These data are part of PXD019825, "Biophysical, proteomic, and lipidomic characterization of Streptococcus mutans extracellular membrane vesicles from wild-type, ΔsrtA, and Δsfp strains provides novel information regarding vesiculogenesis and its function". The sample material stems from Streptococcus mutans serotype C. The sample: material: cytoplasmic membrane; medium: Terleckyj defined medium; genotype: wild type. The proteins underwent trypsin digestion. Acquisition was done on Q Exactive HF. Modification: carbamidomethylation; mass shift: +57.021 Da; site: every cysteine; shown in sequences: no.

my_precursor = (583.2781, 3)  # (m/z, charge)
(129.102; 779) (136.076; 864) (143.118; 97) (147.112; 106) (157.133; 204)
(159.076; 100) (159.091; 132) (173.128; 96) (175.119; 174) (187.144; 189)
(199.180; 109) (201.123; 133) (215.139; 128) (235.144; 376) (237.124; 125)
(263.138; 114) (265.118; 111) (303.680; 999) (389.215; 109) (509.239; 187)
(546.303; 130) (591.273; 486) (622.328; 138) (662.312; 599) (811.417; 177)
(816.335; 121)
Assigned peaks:
136.08,immonium Y
129.10,y1-H2O
662.31,y6
591.27,y5
235.14,a2
187.14,int(TI-CO)
509.24,b4-H2O
622.33,b5-H2O
215.14,int(TI)
237.12,int(YT-CO)
263.14,b2
265.12,int(YT)
389.22,y3
147.11,y1
159.08,int(AS)
Proposed peptides:
- VYYTIMSDLASDNQK - 0.90
PTMs: none | Formula: C76H118N18O27S | Explained intensity: 65% | Cleavages seen: 5 of 14 | Protein: Ribosome-binding factor A (rbfA, Q8DVP8) | Protein positions: 49-63 | Order not shown by the fragments: V1-Y2, Y3-L9, S11-D12, N13-Q14